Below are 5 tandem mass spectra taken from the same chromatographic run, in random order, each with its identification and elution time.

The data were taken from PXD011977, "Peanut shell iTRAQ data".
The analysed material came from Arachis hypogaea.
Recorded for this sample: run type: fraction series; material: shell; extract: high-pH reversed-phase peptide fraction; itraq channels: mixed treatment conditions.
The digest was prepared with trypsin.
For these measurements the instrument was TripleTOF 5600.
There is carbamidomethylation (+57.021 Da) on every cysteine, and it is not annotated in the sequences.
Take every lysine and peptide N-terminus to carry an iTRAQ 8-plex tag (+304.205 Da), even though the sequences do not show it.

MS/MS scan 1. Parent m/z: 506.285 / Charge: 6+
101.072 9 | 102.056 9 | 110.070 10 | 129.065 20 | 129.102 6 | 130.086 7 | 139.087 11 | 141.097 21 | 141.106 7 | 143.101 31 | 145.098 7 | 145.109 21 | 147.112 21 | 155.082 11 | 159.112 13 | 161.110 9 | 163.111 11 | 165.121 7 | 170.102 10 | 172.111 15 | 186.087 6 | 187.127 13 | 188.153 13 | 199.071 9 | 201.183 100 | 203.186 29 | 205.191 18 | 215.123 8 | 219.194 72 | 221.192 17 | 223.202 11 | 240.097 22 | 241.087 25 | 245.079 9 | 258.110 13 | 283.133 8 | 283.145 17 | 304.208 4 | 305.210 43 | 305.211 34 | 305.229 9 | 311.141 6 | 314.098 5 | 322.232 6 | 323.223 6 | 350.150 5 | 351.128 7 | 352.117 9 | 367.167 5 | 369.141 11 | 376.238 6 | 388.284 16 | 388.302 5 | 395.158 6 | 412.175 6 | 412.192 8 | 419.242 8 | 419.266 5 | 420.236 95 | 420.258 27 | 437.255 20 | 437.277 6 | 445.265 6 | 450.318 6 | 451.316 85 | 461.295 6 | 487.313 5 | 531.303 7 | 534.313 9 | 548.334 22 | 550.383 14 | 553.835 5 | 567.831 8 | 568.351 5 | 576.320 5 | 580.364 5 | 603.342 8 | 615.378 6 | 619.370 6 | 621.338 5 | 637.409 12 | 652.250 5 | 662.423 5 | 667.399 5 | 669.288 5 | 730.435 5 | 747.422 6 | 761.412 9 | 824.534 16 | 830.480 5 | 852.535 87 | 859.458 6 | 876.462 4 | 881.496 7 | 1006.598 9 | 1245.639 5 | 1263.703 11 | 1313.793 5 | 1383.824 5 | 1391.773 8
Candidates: {"DKPGQEQEQAKDESVK": "99%"}
Fragment assignments: 101.072 imm(Q), 102.056 imm(E), 305.211 cleaved tag, 420.236 b1, 451.316 y1, 550.383 y2, 567.831 b5²⁺, 619.370 internal AKD, 637.409 y3, 747.422 internal QAKD, 824.534 a2, 852.535 b2, 881.496 y5, 1006.598 b4, 1263.703 b6, 1313.793 y6, 1391.773 b7
RT: 4.8 min

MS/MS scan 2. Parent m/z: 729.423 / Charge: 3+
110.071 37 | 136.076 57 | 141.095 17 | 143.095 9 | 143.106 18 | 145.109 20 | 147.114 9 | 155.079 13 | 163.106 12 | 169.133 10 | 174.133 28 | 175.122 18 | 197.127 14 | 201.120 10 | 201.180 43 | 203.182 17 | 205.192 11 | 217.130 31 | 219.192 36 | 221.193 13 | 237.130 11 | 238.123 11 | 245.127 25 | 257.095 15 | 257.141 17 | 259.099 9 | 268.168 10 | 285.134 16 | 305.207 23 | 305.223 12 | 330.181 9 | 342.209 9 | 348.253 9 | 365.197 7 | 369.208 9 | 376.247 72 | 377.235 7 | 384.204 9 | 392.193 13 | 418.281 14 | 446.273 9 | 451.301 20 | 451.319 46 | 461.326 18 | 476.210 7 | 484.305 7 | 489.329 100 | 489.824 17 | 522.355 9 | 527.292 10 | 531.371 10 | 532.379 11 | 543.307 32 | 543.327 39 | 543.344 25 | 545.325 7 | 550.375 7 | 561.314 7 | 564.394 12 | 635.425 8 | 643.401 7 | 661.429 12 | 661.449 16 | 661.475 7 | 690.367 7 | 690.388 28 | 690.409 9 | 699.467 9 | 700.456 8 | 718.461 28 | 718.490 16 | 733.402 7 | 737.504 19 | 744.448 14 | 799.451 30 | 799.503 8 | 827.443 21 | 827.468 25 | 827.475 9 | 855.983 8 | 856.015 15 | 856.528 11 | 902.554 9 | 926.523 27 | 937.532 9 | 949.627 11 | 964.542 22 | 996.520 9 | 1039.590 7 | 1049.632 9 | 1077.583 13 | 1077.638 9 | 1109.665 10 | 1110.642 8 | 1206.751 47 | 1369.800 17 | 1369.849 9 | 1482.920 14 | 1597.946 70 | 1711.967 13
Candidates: {"AIPGTYGLPFFGPIK": "99%"}
Fragment assignments: 136.076 imm(Y), 348.253 a1, 369.208 internal IPGT, 376.247 b1, 392.193 internal PFF, 451.319 y1, 476.210 internal PGTYG, 489.329 b2, 564.394 y2, 643.401 b4, 661.449 y3, 700.456 y4-H2O, 718.490 y4, 744.448 b5, 964.542 b7, 1077.638 b8, 1109.665 y7
Probable co-eluting peptide: KLQLDYLDLYLVHFPVATR, charge 4, m/z 728.92; its peaks: 446.273 y4, 690.388 y6, 827.443 y7, 1206.751 b5
RT: 47.9 min

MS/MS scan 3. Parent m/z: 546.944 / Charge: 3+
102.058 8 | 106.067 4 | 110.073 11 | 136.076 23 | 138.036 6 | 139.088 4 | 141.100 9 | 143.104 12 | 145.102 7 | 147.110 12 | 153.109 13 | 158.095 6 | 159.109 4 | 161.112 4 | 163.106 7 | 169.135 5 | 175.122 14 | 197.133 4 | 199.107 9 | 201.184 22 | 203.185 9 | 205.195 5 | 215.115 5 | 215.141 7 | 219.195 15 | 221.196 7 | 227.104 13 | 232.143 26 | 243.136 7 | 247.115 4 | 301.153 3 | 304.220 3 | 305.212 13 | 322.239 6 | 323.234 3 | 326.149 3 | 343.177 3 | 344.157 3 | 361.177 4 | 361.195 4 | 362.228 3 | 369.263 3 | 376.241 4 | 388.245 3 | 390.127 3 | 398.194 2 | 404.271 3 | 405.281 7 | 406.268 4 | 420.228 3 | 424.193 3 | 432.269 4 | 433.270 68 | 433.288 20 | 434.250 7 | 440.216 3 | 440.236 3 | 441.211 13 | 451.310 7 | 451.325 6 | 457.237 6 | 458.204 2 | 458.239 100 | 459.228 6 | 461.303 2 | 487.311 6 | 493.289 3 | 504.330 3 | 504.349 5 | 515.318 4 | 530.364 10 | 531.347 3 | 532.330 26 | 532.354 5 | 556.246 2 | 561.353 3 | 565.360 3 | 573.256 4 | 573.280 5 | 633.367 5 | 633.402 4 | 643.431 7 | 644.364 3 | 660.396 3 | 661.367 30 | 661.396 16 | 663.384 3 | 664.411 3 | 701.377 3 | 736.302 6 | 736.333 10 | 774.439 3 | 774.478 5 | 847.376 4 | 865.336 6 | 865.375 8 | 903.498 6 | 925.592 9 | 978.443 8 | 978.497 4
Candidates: {"QVEIEYDPEGR": "99%"}
Fragment assignments: 136.076 imm(Y), 158.095 y1-NH3, 175.122 y1, 199.107 internal PE-CO, 215.115 y2-NH3, 215.141 internal EI-CO, 227.104 internal PE, 232.143 y2, 243.136 internal EI, 305.212 cleaved tag, 343.177 y3-H2O, 344.157 y3-NH3, 361.177 y3, 405.281 a1, 433.270 b1, 441.211 y4-NH3, 458.239 y4, 504.349 a2, 515.318 b2-NH3, 532.330 b2, 556.246 y5-NH3, 573.256 y5, 644.364 b3-NH3, 736.333 y6, 774.478 b4, 865.375 y7, 903.498 b5, 978.443 y8
RT: 14.6 min

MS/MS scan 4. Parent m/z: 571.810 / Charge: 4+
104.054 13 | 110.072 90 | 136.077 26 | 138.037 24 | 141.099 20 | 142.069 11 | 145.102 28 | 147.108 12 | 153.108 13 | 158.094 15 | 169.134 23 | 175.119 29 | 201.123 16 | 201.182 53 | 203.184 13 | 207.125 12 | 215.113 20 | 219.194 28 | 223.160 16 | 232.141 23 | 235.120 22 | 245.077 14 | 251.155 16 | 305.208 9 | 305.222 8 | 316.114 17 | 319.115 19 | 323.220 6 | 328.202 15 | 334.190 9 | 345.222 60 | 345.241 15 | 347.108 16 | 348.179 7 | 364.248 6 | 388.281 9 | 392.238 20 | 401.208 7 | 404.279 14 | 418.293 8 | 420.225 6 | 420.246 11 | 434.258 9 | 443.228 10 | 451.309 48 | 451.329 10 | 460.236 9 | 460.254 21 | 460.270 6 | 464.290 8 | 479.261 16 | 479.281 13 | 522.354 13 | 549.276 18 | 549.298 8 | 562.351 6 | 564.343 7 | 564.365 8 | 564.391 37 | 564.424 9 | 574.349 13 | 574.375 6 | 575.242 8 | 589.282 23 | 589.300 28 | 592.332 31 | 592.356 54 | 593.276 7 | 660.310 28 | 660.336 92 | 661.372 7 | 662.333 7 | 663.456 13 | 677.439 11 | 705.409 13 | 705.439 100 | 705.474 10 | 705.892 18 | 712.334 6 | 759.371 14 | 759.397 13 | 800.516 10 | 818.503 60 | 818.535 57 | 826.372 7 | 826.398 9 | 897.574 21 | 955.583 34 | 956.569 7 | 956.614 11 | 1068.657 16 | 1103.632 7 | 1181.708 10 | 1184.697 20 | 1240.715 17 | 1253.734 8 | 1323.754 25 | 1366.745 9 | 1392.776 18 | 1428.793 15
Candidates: {"SSLLLHIDGTSPVAEDIGR": "99%"}
Fragment assignments: 110.072 imm(H), 158.094 y1-NH3, 175.119 y1, 201.123 internal SL, 215.113 y2-NH3, 232.141 y2, 245.077 internal ED, 316.114 internal AED, 328.202 y3-NH3, 345.222 y3, 364.248 a1, 392.238 b1, 443.228 y4-NH3, 460.254 y4, 479.261 internal LHID, 479.281 b2, 564.365 a3, 574.349 b3-H2O, 589.300 y5, 592.356 b3, 660.336 y6, 705.439 b4, 705.892 b11-H2O²⁺, 759.397 y7, 800.516 b5-H2O, 818.535 b5, 955.583 b6, 1068.657 b7, 1240.715 b9, 1323.754 b10-H2O, 1428.793 b11
RT: 31.6 min

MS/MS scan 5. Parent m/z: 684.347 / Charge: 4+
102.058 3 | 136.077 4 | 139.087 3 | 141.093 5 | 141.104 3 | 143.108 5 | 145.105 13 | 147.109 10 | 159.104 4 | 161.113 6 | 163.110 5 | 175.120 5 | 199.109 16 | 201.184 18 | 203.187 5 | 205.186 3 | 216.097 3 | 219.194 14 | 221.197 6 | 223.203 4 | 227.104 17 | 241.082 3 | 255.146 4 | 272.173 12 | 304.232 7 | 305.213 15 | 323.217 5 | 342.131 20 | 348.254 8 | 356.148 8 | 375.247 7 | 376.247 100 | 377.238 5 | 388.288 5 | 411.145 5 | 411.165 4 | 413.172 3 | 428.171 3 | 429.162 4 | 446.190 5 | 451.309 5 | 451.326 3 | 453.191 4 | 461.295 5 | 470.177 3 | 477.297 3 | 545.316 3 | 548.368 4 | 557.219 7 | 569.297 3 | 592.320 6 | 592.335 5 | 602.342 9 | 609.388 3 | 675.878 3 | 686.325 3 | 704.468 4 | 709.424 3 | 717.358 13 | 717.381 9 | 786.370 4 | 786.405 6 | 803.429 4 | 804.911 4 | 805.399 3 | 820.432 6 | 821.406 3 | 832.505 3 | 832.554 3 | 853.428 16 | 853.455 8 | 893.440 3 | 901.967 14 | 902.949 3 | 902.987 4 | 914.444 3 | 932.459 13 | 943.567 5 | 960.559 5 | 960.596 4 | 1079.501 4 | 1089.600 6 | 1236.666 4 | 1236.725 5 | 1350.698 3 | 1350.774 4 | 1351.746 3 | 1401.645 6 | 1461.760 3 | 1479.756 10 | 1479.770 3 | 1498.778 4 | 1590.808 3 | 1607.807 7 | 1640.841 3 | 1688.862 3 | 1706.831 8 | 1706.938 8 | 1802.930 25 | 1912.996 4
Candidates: {"APEDSQPPEENFEQQKPR": "99%"}
Fragment assignments: 175.120 y1, 255.146 y2-NH3, 272.173 y2, 305.213 cleaved tag, 342.131 internal PED, 348.254 a1, 376.247 b1, 429.162 internal PEDS, 545.316 y6²⁺, 557.219 internal PEDSQ, 569.297 y11³⁺, 602.342 b3, 675.878 y8²⁺, 704.468 y3, 717.381 b4, 786.405 b5-H2O, 804.911 y10²⁺, 853.455 y11²⁺, 893.440 y12-NH3²⁺, 901.967 y12²⁺, 914.444 b6-H2O, 932.459 b6, 943.567 y5-NH3, 960.596 y5, 1236.725 y7, 1461.760 y9-H2O, 1479.770 y9, 1590.808 y10-H2O, 1688.862 y11-NH3, 1802.930 y12, 1912.996 y13-H2O
RT: 9.8 min